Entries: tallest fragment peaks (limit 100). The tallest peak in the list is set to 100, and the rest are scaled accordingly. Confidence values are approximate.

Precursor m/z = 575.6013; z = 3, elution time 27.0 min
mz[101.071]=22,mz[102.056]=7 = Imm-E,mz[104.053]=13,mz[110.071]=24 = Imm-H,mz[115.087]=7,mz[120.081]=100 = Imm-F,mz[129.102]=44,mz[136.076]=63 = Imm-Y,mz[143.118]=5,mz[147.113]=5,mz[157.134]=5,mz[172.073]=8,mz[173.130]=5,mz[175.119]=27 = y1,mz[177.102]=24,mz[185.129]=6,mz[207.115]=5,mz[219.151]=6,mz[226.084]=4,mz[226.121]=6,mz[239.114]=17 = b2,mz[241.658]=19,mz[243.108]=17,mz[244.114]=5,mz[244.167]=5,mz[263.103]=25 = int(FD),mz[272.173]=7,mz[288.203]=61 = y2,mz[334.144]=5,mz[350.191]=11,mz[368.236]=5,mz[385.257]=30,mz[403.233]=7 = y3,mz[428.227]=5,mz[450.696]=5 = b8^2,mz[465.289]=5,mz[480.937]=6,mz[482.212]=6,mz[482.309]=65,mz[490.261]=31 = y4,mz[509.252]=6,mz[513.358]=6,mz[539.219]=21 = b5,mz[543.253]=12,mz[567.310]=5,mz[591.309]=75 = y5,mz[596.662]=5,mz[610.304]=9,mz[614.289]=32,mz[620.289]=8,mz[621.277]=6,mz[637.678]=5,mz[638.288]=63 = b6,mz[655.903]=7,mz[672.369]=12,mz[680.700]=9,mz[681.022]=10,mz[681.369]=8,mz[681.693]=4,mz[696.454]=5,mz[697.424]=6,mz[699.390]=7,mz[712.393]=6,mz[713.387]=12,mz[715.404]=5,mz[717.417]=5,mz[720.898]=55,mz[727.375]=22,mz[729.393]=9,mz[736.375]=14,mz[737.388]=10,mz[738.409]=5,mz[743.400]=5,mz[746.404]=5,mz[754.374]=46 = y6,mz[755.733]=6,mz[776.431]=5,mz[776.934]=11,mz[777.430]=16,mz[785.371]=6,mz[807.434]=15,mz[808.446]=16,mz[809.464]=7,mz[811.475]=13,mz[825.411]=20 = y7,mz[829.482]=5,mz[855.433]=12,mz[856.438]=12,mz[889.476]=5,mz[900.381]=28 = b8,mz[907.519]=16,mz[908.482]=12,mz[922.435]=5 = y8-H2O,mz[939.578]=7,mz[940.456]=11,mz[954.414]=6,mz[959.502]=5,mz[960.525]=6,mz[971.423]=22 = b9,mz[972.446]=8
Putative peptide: THNEGVFDAYTSDIR 0.99
Mods: none; Calculated mass: 1723.7802 Da; Mass error: +1.1 ppm; Intensity explained: 43%; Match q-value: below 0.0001; Protein match: Formate acetyltransferase (Amuc_1543, B2ULH7); Location: 150-164; Taxon: Akkermansia muciniphila; Precursor neutral mass: 1723.782 Da; Order taken from the database: T1-H2, N3-G5, F7-D8
Probable co-eluting peptide: AGREEALQMLEKKDTLPPIR, 4+, precursor 574.57. Ions: 385.257 is y3, 482.309 is y4, 543.253 is b5, 614.289 is b6, 727.375 is b7, 855.433 is b8

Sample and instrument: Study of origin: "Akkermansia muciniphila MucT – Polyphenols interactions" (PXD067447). Biological source: Akkermansia muciniphila ATCC BAA-835. Cell pellets lysed by sonication in Tris buffer, proteins reduced, alkylated and trypsin digested; peptides analysed by nanoLC-MS/MS on an nLC1000 with an Orbitrap Exploris 480. Conditions of this sample: strain: MucT (ATCC BAA-835); material: cells; medium: basal medium; treatment: vehicle control; time: 21 h. Digest: trypsin. Setup: Orbitrap Exploris 480, HCD.